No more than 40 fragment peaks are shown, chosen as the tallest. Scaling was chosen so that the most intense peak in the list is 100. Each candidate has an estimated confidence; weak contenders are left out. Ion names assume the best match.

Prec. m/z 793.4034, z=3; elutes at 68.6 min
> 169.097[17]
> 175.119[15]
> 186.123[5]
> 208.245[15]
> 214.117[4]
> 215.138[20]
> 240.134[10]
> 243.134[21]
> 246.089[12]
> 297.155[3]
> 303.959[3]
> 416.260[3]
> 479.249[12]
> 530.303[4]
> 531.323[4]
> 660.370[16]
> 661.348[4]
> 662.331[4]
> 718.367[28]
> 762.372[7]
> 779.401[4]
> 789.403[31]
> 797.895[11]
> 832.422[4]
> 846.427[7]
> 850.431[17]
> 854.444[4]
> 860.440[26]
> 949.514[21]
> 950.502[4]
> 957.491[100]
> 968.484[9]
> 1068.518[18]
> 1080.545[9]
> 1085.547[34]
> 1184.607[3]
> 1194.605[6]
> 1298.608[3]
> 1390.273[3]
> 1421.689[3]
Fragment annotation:
m/z 175.119: y1 +R
m/z 416.260: y4 +AAV
m/z 530.303: y5 +N
m/z 661.348: y6 +M
m/z 718.367: y7 +G
m/z 789.403: y8 +A
m/z 860.440: y9 +A
m/z 957.491: y10 +P
m/z 479.249: y10 2+
m/z 1085.547: y12 +GA
m/z 1184.607: y13 +V
m/z 779.401: b8
m/z 850.431: b9 +A
m/z 949.514: b10 +V
m/z 1080.545: b11 +M
m/z 1194.605: b12 +N
m/z 1068.518: y12-NH3
m/z 662.331: b7-H2O
m/z 832.422: b9-H2O
m/z 214.117: a3
m/z 169.097: internal-AP
m/z 240.134: internal-APA
m/z 246.089: internal-MN
m/z 297.155: internal-GAPA
Proposed peptide: GPSSIHTVAVMNVGAPAAGMNAAVR
Assignment confidence: 99%
Alternative assignments: none found
Calculated mass: 2377.1995 Da
Error: -4.7 ppm
Intensity explained: 74%
Bond coverage: 14 of 24
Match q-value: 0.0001
Protein match: ATP-dependent 6-phosphofructokinase (PFKM, A0ABI8AH60)
Position in protein: 475-499
Organism: Felis catus
Measured neutral mass: 2377.188 Da

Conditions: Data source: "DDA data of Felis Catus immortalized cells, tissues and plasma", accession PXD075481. Organism(s): Felis catus. Sample conditions: material: brain tissue; health: healthy. Digestion was done with trypsin. Mass spectrometer Q Exactive HF, fragmentation HCD.